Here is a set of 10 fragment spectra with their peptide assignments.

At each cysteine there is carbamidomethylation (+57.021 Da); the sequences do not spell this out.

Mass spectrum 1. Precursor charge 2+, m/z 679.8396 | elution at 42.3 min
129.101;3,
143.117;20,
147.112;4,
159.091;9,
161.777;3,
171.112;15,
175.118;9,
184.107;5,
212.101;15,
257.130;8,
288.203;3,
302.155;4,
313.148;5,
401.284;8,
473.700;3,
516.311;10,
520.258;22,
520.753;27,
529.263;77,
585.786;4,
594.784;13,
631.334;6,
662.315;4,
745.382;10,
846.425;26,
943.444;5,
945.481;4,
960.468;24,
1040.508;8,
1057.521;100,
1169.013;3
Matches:
1) GLMPNTNDDLLR (confident)
Chemical formula: C56H95N17O20S
Theoretical neutral mass: 1357.6660 Da
Assignments: 143.117 -> a2+, 171.112 -> b2+, 175.118 -> y1+, 184.107 -> int(PN-CO), 212.101 -> int(PN), 288.203 -> y2+, 313.148 -> int(PNT), 401.284 -> y3+, 516.311 -> y4+, 520.258 -> y9-H2O++, 520.753 -> y9-NH3++, 529.263 -> y9++, 594.784 -> y10++, 631.334 -> y5+, 745.382 -> y6+, 846.425 -> y7+, 943.444 -> y8-NH3+, 960.468 -> y8+, 1057.521 -> y9+

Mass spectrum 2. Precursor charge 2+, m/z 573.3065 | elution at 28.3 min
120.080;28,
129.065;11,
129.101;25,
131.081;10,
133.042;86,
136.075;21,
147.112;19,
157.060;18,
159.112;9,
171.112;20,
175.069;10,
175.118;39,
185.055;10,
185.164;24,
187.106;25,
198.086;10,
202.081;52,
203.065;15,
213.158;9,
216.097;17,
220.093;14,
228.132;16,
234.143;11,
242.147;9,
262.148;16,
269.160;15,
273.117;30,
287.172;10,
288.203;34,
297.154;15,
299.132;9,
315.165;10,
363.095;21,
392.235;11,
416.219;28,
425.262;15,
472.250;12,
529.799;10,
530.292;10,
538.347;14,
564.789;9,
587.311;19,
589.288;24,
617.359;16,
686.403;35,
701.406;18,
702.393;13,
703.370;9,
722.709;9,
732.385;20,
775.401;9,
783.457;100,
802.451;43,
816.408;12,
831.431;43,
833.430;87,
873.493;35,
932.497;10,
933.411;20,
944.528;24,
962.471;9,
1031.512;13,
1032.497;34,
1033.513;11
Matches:
1) SNAATYLHLR (confident)
Chemical formula: C50H80N16O15
Theoretical neutral mass: 1144.5989 Da
Assignments: 136.075 -> immonium Y, 175.118 -> y1+, 185.055 -> b2-NH3+, 202.081 -> b2+, 273.117 -> b3+, 288.203 -> y2+, 425.262 -> y3+, 529.799 -> y9++, 538.347 -> y4+, 564.789 -> prec-NH3++, 701.406 -> y5+, 802.451 -> y6+, 873.493 -> y7+, 944.528 -> y8+

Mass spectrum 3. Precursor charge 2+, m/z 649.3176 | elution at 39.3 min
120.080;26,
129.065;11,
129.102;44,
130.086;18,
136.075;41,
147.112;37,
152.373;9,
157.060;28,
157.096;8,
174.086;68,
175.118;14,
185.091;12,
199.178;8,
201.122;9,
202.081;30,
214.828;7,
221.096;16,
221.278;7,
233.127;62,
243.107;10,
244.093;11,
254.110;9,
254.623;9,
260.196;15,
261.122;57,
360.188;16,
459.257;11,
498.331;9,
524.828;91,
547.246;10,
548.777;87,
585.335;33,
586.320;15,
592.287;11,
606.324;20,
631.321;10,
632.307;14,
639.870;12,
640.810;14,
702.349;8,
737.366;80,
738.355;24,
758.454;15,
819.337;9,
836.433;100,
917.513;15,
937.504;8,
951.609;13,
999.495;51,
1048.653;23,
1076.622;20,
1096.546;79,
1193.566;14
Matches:
1) NSPYVMCSVLK (confident)
Chemical formula: C56H92N14O17S2
Theoretical neutral mass: 1296.6206 Da
Assignments: 129.102 -> y1-H2O+, 130.086 -> y1-NH3+, 136.075 -> immonium Y, 147.112 -> y1+, 157.096 -> int(SP-CO), 174.086 -> a2+, 185.091 -> int(SP), 202.081 -> b2+, 233.127 -> int(PY-CO), 260.196 -> y2+, 261.122 -> int(PY), 360.188 -> int(PYV), 548.777 -> y9++, 606.324 -> y5+, 737.366 -> y6+, 836.433 -> y7+, 999.495 -> y8+, 1096.546 -> y9+

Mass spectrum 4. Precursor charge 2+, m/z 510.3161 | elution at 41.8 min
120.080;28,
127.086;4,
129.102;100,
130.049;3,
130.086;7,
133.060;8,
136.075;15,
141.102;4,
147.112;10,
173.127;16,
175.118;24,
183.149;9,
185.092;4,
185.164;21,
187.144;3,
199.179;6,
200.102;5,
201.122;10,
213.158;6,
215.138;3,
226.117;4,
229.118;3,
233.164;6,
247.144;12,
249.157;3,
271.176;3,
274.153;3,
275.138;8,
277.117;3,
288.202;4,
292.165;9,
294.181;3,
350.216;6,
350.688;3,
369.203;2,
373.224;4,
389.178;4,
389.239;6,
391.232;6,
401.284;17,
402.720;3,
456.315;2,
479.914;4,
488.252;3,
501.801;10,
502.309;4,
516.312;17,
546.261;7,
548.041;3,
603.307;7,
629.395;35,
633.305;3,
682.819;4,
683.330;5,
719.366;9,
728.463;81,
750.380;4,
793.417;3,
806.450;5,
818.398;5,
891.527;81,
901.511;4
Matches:
1) KYVLDLLR (confident)
Chemical formula: C48H82N12O12
Theoretical neutral mass: 1018.6175 Da
Assignments: 136.075 -> immonium Y, 175.118 -> y1+, 185.164 -> int(VL-CO), 201.122 -> int(LD-CO), 213.158 -> int(VL), 229.118 -> int(LD), 271.176 -> y2-NH3+, 274.153 -> b2-H2O+, 275.138 -> b2-NH3+, 288.202 -> y2+, 292.165 -> b2+, 373.224 -> b3-H2O+, 391.232 -> b3+, 401.284 -> y3+, 501.801 -> prec-NH3++, 516.312 -> y4+, 629.395 -> y5+, 728.463 -> y6+, 891.527 -> y7+

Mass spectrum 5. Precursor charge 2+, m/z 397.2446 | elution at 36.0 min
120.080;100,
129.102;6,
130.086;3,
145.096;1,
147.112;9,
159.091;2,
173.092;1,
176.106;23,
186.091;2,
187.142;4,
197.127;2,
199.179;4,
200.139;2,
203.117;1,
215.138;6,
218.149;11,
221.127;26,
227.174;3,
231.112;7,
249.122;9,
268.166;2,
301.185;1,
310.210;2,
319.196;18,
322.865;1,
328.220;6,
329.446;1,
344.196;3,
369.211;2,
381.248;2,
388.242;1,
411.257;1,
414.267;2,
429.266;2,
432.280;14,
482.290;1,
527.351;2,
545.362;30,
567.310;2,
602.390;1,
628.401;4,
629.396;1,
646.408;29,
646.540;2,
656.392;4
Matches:
1) FTLLTAK (confident)
Chemical formula: C38H64N8O10
Theoretical neutral mass: 792.4745 Da
Assignments: 120.080 -> immonium F, 129.102 -> y1-H2O+, 130.086 -> y1-NH3+, 145.096 -> int(TA-CO), 147.112 -> y1+, 173.092 -> int(TA), 187.142 -> int(TL-CO), 197.127 -> int(TL-H2O), 199.179 -> int(LL-CO), 200.139 -> y2-H2O+, 215.138 -> int(TL), 218.149 -> y2+, 221.127 -> a2+, 227.174 -> int(LL), 231.112 -> b2-H2O+, 249.122 -> b2+, 301.185 -> y3-H2O+, 310.210 -> int(TLL-H2O), 319.196 -> y3+, 328.220 -> int(TLL), 344.196 -> b3-H2O+, 414.267 -> y4-H2O+, 429.266 -> int(TLLT), 432.280 -> y4+, 527.351 -> y5-H2O+, 545.362 -> y5+, 628.401 -> y6-H2O+, 646.408 -> y6+

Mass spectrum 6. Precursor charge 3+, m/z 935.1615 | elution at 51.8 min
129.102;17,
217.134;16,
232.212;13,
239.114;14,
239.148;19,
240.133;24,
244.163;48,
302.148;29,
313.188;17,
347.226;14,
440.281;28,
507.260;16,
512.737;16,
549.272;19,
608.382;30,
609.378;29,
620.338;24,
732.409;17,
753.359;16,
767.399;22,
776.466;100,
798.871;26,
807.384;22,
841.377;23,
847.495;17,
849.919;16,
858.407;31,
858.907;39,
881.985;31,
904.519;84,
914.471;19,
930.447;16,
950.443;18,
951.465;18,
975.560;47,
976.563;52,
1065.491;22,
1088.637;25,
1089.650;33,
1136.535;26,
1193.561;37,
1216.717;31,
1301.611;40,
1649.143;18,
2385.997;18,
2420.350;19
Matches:
1) QKPAAM(+15.99)SQPSPFGPFGALAGAPAPAPVPK (probable)
Chemical formula: C129H199N33O35S
Theoretical neutral mass: 2802.4527 Da
Assignments: 129.102 -> y1-H2O+, 239.148 -> b2-H2O+, 240.133 -> b2-NH3+, 244.163 -> y2+, 302.148 -> int(PFG), 440.281 -> y4+, 512.737 -> b10-H2O++, 608.382 -> y6+, 776.466 -> y8+, 841.377 -> b8-NH3+, 847.495 -> y9+, 858.407 -> b8+, 904.519 -> y10+, 975.560 -> y11+, 976.563 -> y11+ isotope, 1088.637 -> y12+, 1089.650 -> y12+ isotope, 1216.717 -> y14+

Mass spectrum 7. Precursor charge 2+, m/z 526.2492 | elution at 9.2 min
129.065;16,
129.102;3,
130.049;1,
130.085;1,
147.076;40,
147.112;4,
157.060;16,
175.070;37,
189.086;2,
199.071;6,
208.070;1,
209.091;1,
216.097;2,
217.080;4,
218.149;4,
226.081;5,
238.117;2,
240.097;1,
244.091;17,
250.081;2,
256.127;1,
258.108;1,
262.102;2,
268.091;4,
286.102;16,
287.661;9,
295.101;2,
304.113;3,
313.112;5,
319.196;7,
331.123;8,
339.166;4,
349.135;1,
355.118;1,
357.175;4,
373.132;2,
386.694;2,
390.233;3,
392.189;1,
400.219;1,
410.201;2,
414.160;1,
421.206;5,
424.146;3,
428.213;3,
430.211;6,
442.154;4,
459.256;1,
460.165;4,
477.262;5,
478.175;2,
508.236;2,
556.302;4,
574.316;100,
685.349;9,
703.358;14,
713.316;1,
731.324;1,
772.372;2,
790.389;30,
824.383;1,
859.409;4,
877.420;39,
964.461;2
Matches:
1) SSSSEPSATAK (confident)
Chemical formula: C41H70N12O20
Theoretical neutral mass: 1050.4829 Da
Assignments: 129.102 -> y1-H2O+, 130.085 -> y1-NH3+, 147.076 -> a2+, 147.112 -> y1+, 157.060 -> b2-H2O+, 175.070 -> b2+, 189.086 -> int(SE-CO), 199.071 -> int(SE-H2O), 217.080 -> int(SE), 218.149 -> y2+, 238.117 -> int(PSA-H2O), 244.091 -> b3-H2O+, 256.127 -> int(PSA), 262.102 -> b3+, 286.102 -> int(SSE-H2O), 287.661 -> y6++, 304.113 -> int(SSE), 319.196 -> y3+, 331.123 -> b4-H2O+, 349.135 -> b4+, 357.175 -> int(PSAT), 386.694 -> y8-H2O++, 390.233 -> y4+, 428.213 -> int(PSATA), 430.211 -> y9-H2O++, 459.256 -> y5-H2O+, 460.165 -> b5-H2O+, 477.262 -> y5+, 478.175 -> b5+, 556.302 -> y6-H2O+, 574.316 -> y6+, 685.349 -> y7-H2O+, 703.358 -> y7+, 772.372 -> y8-H2O+, 790.389 -> y8+, 859.409 -> y9-H2O+, 877.420 -> y9+, 964.461 -> y10+

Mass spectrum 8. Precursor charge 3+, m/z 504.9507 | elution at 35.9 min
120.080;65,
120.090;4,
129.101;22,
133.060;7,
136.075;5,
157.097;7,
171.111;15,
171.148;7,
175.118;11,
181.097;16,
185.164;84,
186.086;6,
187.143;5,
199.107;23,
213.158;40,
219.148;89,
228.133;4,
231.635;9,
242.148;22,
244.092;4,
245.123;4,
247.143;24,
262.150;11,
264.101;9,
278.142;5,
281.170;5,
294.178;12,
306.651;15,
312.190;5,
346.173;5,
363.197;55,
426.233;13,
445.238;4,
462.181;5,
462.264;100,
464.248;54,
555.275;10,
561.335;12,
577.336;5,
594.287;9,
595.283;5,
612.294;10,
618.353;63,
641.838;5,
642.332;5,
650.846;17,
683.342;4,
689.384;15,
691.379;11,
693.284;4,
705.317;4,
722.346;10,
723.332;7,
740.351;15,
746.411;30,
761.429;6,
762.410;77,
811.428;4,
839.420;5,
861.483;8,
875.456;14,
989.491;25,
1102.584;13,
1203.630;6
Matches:
1) IVPTINEGAGVVTSR (confident)
Chemical formula: C65H113N19O22
Theoretical neutral mass: 1511.8308 Da
Assignments: 129.101 -> int(GV-CO), 157.097 -> int(GV), 171.111 -> int(PT-CO), 175.118 -> y1+, 181.097 -> int(PT-H2O), 185.164 -> a2+, 186.086 -> int(GAG), 199.107 -> int(PT), 213.158 -> b2+, 228.133 -> int(IN), 231.635 -> y4++, 244.092 -> int(NE), 245.123 -> y2-NH3+, 262.150 -> y2+, 281.170 -> y5++, 294.178 -> int(PTI-H2O), 312.190 -> int(PTI), 346.173 -> y3-NH3+, 363.197 -> y3+, 426.233 -> int(PTIN), 445.238 -> y4-NH3+, 462.264 -> y4+, 555.275 -> int(PTINE), 561.335 -> y5+, 612.294 -> int(PTINEG), 618.353 -> y6+, 641.838 -> y13-H2O++, 642.332 -> y13-NH3++, 650.846 -> y13++, 689.384 -> y7+, 691.379 -> y14-H2O++, 746.411 -> y8+, 875.456 -> y9+, 989.491 -> y10+, 1102.584 -> y11+, 1203.630 -> y12+

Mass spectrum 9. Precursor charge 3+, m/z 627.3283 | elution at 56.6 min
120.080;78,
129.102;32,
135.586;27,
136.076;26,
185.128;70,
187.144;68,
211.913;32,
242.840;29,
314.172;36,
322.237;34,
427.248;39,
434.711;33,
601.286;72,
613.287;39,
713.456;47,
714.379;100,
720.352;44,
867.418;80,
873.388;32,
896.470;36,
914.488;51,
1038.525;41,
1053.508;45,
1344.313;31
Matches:
1) RLESDLLSVFMFHGTK (probable)
Chemical formula: C85H134N22O24S
Theoretical neutral mass: 1878.9662 Da
Assignments: 120.080 -> immonium F, 129.102 -> y1-H2O+, 601.286 -> b5+, 714.379 -> b6+, 720.352 -> y6+, 867.418 -> y7+, 896.470 -> b8-H2O+, 914.488 -> b8+, 1053.508 -> y9+

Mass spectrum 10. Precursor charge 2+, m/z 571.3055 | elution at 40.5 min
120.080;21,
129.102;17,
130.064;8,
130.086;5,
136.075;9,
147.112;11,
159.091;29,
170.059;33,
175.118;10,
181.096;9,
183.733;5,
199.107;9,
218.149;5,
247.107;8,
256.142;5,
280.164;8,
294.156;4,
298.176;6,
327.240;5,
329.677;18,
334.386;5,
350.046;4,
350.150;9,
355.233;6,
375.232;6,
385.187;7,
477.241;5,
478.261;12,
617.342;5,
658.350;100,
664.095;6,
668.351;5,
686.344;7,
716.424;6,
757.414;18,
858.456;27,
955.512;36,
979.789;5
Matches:
1) WPTVPADISR (confident)
Chemical formula: C52H80N14O15
Theoretical neutral mass: 1140.5928 Da
Assignments: 159.091 -> immonium W, 175.118 -> y1+, 181.096 -> int(PT-H2O), 199.107 -> int(PT), 256.142 -> a2+, 280.164 -> int(PTV-H2O), 298.176 -> int(PTV), 329.677 -> y6++, 375.232 -> y3+, 385.187 -> b3+, 478.261 -> y9++, 658.350 -> y6+, 757.414 -> y7+, 858.456 -> y8+, 955.512 -> y9+

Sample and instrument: The sample comes from Caenorhabditis elegans. The sample: material: embryos; treatment: heat stress (26 °C); extract: GFP-Trap immunoprecipitation. Digestion enzyme: trypsin. Tandem mass spectra were obtained on Orbitrap Exploris 480 by means of HCD fragmentation.